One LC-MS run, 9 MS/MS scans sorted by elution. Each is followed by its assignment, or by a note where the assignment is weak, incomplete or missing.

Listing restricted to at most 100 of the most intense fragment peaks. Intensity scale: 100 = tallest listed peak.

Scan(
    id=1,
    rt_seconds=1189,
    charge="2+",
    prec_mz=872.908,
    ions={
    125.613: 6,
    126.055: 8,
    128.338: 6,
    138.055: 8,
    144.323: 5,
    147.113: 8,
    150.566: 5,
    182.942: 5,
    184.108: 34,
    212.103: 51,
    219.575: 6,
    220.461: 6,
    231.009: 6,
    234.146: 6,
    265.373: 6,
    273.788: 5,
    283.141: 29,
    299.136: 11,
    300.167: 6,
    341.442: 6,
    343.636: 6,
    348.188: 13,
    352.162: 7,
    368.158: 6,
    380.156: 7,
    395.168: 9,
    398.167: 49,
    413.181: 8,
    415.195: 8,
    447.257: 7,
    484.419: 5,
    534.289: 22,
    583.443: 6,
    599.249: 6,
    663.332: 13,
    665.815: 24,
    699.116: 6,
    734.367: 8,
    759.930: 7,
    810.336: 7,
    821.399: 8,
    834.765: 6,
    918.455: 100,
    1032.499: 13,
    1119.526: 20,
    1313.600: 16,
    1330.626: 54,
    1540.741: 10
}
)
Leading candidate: RAADPN(deam)SNPSAESVNSK
How sure: 0.55
Other contenders: RAADPNSNPSAESVNSK isolated at M+1 (confidence 0.35)
Either deamidation, or the instrument picked a heavier isotope.
Ion assignments under the best match: 147.113 y1, 234.146 y2, 299.136 internal SNP, 348.188 y3, 447.257 y4, 534.289 y5, 663.332 y6, 734.367 y7, 810.336 b8-NH3, 821.399 y8, 918.455 y9, 1032.499 y10, 1119.526 y11, 1313.600 y13-H2O

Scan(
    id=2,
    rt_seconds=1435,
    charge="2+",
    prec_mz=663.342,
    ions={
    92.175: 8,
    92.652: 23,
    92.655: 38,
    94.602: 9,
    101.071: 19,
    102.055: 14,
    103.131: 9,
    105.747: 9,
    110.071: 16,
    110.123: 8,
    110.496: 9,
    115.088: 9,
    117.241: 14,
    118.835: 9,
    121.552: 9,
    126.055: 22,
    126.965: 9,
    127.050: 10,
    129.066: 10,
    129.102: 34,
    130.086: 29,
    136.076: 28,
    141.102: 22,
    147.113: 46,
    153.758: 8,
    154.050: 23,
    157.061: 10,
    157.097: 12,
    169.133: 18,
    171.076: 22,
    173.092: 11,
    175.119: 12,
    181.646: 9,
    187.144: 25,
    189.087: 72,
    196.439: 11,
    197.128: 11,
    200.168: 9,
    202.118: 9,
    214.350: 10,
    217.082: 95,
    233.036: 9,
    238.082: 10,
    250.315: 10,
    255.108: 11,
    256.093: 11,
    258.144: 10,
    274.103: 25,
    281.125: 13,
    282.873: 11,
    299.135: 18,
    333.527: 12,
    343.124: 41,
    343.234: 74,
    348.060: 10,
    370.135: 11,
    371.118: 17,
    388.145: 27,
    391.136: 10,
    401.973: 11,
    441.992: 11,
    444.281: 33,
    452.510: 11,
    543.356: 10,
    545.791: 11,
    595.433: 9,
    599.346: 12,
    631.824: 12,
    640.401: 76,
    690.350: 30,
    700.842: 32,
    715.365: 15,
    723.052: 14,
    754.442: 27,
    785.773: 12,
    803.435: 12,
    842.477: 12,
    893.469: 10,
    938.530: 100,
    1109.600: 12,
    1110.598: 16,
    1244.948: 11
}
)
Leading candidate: SEGNPSNPVTPVK
How sure: 0.75
Ion assignments: 102.055 imm. E, 129.102 y1-H2O, 130.086 y1-NH3, 147.113 y1, 169.133 internal PV-CO, 189.087 a2, 197.128 internal PV, 217.082 b2, 256.093 b3-H2O, 274.103 b3, 281.125 internal NPS-H2O, 299.135 internal NPS, 343.234 y3, 370.135 b4-H2O, 371.118 b4-NH3, 388.145 b4, 444.281 y4, 640.401 y6, 754.442 y7, 938.530 y9, 1109.600 y11, 1110.598 y11 isotope

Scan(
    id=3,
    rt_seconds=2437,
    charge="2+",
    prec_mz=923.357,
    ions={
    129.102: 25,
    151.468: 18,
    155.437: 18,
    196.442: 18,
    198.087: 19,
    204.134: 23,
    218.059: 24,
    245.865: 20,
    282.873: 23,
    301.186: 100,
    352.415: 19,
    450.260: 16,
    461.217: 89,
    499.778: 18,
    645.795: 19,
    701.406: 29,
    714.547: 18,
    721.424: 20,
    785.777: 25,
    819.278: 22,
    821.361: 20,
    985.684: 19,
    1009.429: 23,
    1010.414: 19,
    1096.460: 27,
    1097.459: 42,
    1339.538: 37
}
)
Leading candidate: GC(cam)ASMDQSGMC(cam)TVC(cam)PGK
How sure: 0.99
PTMs: carbamidomethylation on C2, carbamidomethylation on C11 and carbamidomethylation on C14; Calculated mass: 1844.6984 Da; Bond coverage: 8 of 16
Ion assignments: 129.102 y1-H2O, 204.134 y2, 218.059 b2, 301.186 y3, 461.217 y4, 819.278 b8-H2O, 821.361 y7, 1009.429 y9, 1096.460 y10, 1339.538 y12

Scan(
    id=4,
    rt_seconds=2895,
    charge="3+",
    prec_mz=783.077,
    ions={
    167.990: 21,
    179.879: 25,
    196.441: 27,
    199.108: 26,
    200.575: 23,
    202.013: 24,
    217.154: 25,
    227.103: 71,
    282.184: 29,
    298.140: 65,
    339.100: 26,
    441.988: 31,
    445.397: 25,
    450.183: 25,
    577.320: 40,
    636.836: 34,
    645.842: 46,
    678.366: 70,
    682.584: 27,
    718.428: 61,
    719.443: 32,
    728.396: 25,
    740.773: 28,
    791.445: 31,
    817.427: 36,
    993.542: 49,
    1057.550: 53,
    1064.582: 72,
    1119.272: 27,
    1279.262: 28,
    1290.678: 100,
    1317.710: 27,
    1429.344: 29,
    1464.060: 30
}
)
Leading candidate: GTTAKPVETTAPEATTLTVETTK
How sure: 0.90
PTMs: none; Calculated mass: 2346.2166 Da; Bond coverage: 6 of 22
Ion assignments: 298.140 internal APE, 577.320 y5, 636.836 y12-H2O++, 645.842 y12++, 678.366 y6, 791.445 y7, 993.542 y9, 1057.550 b11, 1064.582 y10, 1290.678 y12

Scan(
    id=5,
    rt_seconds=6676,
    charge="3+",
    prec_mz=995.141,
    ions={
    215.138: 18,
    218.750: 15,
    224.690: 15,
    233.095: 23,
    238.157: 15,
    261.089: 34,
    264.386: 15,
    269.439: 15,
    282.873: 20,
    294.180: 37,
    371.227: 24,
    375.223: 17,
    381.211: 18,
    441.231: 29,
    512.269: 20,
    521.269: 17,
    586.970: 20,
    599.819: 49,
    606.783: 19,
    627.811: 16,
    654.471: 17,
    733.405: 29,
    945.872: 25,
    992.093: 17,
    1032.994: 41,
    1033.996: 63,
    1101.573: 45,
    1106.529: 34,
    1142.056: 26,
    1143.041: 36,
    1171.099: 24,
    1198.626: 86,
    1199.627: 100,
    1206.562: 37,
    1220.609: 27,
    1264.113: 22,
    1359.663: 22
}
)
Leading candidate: no peptide assigned

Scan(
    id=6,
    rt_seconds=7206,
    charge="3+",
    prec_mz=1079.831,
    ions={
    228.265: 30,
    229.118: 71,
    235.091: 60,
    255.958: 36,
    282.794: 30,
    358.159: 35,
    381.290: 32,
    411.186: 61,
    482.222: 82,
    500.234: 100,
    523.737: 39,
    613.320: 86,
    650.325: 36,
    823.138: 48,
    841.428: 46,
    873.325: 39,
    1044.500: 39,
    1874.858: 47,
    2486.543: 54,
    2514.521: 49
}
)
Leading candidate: EVEAAIVELKPETMLDTQTDTNTTEDQTD
How sure: 0.60
Ion assignments: 229.118 b2, 235.091 y2, 358.159 b3, 411.186 b4-H2O, 482.222 b5-H2O, 500.234 b5, 613.320 b6, 841.428 b8

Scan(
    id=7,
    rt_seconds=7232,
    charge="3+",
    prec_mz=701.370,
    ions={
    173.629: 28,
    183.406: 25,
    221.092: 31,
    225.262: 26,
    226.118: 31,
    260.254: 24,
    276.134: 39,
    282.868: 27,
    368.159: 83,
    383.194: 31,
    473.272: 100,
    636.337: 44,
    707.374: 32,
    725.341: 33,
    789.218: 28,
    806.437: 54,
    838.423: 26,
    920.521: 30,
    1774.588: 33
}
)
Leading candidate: APEIGGEALGRMLVAYPQTK isolated at M+1
How sure: 0.90
PTMs: none; Calculated mass: 2100.1038 Da; Bond coverage: 6 of 19
Ion assignments: 473.272 y4, 636.337 y5, 707.374 y6, 725.341 b8, 806.437 y7, 838.423 b9

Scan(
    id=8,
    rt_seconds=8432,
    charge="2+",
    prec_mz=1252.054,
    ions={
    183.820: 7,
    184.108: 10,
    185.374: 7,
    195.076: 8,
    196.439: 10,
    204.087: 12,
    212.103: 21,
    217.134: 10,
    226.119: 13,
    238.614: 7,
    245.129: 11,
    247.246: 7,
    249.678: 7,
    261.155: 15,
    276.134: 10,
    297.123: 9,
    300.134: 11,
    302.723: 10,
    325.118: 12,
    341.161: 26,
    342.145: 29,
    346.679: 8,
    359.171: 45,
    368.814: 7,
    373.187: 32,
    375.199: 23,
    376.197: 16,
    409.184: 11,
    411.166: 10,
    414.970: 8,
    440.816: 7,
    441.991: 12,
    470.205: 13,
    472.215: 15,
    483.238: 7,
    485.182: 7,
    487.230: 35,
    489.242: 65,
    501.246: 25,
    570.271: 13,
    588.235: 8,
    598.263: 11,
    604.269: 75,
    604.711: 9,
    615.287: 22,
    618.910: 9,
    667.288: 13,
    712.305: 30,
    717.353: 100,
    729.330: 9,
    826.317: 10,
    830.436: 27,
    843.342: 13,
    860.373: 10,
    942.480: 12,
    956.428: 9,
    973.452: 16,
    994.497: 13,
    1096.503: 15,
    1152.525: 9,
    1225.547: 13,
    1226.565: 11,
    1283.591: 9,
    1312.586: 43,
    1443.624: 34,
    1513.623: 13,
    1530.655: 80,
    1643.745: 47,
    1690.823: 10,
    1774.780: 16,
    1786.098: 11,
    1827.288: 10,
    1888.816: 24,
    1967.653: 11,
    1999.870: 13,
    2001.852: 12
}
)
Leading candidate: NPFQQNMLSMSECYILDNGGNK
How sure: 0.99
PTMs: none; Calculated mass: 2502.0978 Da; Bond coverage: 17 of 21
Ion assignments: 184.108 a2, 195.076 b2-NH3, 212.103 b2, 217.134 internal PF-CO, 245.129 internal PF, 261.155 y2, 276.134 internal FQ, 341.161 b3-H2O, 342.145 b3-NH3, 359.171 b3, 373.187 internal PFQ, 375.199 y4, 470.205 b4-NH3, 472.215 y5-NH3, 487.230 b4, 489.242 y5, 501.246 internal PFQQ, 598.263 b5-NH3, 604.269 y6, 615.287 b5, 712.305 b6-NH3, 717.353 y7, 729.330 b6, 830.436 y8, 843.342 b7-NH3, 860.373 b7, 956.428 b8-NH3, 973.452 b8, 1096.503 y10, 1225.547 y11, 1312.586 y12, 1443.624 y13, 1513.623 y14-NH3, 1530.655 y14, 1643.745 y15, 1774.780 y16, 1888.816 y17, 1999.870 y18-NH3

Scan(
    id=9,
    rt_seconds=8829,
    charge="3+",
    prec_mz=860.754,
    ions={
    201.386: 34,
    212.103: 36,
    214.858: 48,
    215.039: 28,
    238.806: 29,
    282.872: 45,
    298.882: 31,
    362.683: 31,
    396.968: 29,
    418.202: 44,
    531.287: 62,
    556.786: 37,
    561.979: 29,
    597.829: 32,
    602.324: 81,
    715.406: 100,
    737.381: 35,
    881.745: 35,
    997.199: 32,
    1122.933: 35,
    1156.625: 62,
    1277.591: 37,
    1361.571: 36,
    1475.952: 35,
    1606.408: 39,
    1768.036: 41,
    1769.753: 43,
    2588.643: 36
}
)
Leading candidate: PNMSDLGQSLYAM(ox)AEQLIALENR
How sure: 0.80
Other contenders: PNM(ox)SDLGQSLYAMAEQLIALENR (confidence 0.10)
Too few site-determining ions to place the modification firmly.
Ion assignments under the best match: 212.103 b2, 418.202 y3, 531.287 y4, 602.324 y5, 715.406 y6, 1156.625 y10, 1277.591 b12

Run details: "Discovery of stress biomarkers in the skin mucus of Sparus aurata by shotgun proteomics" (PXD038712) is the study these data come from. Taxon: Sparus aurata. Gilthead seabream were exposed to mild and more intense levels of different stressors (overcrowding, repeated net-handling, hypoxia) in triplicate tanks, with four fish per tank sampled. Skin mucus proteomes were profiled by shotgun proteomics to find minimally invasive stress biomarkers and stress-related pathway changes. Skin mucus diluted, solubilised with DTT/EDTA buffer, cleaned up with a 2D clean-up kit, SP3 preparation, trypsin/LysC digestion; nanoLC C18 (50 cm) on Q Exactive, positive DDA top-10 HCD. Sample conditions: material: skin mucus; treatment: hypoxia. Proteolysis: trypsin. MS used: Q Exactive.